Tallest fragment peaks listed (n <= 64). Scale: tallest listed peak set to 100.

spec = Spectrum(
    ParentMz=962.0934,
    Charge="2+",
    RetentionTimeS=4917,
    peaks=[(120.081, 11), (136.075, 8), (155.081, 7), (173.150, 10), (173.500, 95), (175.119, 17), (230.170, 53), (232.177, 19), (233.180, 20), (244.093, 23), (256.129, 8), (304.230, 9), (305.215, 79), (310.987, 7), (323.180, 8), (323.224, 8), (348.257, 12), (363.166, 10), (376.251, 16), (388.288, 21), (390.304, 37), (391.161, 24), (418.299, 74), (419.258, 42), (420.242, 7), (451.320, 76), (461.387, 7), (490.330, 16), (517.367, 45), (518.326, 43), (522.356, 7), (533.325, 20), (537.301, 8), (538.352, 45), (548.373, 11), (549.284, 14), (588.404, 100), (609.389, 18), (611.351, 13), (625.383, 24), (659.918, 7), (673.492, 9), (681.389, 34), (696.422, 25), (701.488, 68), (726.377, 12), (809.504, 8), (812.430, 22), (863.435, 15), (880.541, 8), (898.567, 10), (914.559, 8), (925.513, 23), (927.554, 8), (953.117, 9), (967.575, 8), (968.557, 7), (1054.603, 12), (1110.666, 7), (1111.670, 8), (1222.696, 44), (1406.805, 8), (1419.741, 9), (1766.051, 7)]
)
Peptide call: (+304.21)-IVALPASSALSASK(+304.21)
How sure: 99%
Calculated monoisotopic mass: 1922.1698 Da; Backbone bonds with an ion: 12 of 13; Source protein: Metabotropic glycine receptor (Gpr158, D4A6L0); Position in protein: 1183-1196; Organism: Rattus norvegicus; Precursor neutral mass: 1922.172 Da
Interpreted peaks: b3 (588.40) | whole tag (305.22) | y1 (451.32) | b1 (418.30) | b4 (701.49) | b2 (517.37) | y2 (538.35) | y10 (1222.70) | a1 (390.30) | y4 (696.42) | y3 (609.39) | y8 (1054.60) | a4 (673.49) | y6 (880.54) | y5 (809.50) | y12 (1406.81) | PAS internal (256.13) | y7 (967.58)

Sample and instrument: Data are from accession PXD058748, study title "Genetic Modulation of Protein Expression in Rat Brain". The sample under study is from Rattus norvegicus. Digestion was done with trypsin. Fragmentation was carried out by HCD, with Orbitrap Fusion as the instrument.